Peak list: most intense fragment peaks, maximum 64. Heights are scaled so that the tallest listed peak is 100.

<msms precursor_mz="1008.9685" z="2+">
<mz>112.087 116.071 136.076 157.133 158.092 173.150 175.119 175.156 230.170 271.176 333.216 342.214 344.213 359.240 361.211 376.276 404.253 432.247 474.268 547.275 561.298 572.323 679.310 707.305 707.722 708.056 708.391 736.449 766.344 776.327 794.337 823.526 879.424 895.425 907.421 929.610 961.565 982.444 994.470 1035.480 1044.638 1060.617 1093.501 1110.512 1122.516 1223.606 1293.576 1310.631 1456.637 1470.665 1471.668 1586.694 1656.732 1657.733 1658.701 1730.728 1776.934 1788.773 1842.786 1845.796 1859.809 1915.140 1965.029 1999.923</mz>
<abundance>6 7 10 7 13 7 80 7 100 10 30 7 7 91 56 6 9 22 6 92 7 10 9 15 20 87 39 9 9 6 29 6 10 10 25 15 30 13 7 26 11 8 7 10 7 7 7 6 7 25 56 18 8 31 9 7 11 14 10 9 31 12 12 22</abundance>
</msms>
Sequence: (tmt)-MADC(cam)SLQSGNYSDAIR
Certainty: very strong, 99%
Elemental formula: C79[13C]4H134N23[15N]O30S2
Theoretical neutral mass: 2015.9244 Da
Cleavages seen: 13 of 15
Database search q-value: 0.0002
Assignments: 175.119 = y1, 359.240 = y3, 474.268 = y4, 561.298 = y5, 895.425 = y8, 1110.512 = y10, 1223.606 = y11, 1310.631 = y12, 1470.665 = y13, 1656.732 = y15, 361.211 = b1, 432.247 = b2, 547.275 = b3, 707.305 = b4, 794.337 = b5, 907.421 = b6, 1035.480 = b7, 1122.516 = b8, 1293.576 = b10, 1456.637 = b11, 1658.701 = b13, 158.092 = y1-NH3, 271.176 = y2-NH3, 342.214 = y3-NH3, 776.327 = b5-H2O, 333.216 = a1, 404.253 = a2, 679.310 = a4, 766.344 = a5, 879.424 = a6, 112.087 = imm. R-NH3, 136.076 = imm. Y, 230.170 = cleaved tag

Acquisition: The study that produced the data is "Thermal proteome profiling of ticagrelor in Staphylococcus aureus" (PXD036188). The sample derives from Staphylococcus aureus. Sample conditions: tmt mix: ticagrelor doses and temperatures (2D thermal proteome profiling). Proteins were cut into peptides with trypsin. What were the spectra measured on? Q Exactive.